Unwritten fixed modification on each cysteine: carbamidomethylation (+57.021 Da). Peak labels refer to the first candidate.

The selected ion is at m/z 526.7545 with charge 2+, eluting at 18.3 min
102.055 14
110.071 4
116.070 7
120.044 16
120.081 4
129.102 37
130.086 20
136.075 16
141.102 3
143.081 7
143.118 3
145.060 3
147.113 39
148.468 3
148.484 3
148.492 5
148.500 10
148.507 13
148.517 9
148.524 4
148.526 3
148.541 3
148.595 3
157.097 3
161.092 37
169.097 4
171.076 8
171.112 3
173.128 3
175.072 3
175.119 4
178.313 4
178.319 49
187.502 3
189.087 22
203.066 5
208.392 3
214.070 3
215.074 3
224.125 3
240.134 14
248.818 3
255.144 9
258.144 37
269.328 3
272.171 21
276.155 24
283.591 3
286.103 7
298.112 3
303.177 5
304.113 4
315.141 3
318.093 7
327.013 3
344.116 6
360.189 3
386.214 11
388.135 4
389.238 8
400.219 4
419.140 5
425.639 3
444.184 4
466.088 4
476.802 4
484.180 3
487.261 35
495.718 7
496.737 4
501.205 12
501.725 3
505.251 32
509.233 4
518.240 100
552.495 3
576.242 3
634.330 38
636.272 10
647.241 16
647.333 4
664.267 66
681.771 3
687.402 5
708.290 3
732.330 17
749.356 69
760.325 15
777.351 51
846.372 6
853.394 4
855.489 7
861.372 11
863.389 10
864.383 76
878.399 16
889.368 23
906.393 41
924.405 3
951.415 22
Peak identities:
* 147.11 = y(1)
* 276.16 = y(2)
* 389.24 = y(3)
* 853.39 = y(7)
* 315.14 = b(2)
* 444.18 = b(3)
* 501.21 = b(4)
* 664.27 = b(5)
* 777.35 = b(6)
* 906.39 = b(7)
* 129.10 = y(1)-H2O
* 130.09 = y(1)-NH3
* 258.14 = y(2)-H2O
* 298.11 = b(2)-NH3
* 484.18 = b(4)-NH3
* 647.24 = b(5)-NH3
* 760.33 = b(6)-NH3
* 889.37 = b(7)-NH3
* 636.27 = a(5)
* 749.36 = a(6)
* 878.40 = a(7)
* 518.24 = parent-NH3^2+
* 102.06 = E immonium
* 136.08 = Y immonium
Assignment: [Carbamyl]-RDEGYIEK
Probability: 80%
Also possible: something unlisted - 20%
Precursor neutral mass: 1051.494 Da

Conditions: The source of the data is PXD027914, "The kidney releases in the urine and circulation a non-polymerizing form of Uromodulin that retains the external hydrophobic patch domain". Conditions of this sample: organism: Homo sapiens; method: Orbitrap Fusion Lumos, trypsin digest, EThcD. Proteins were proteolysed with trypsin. Fragmentation method: HCD.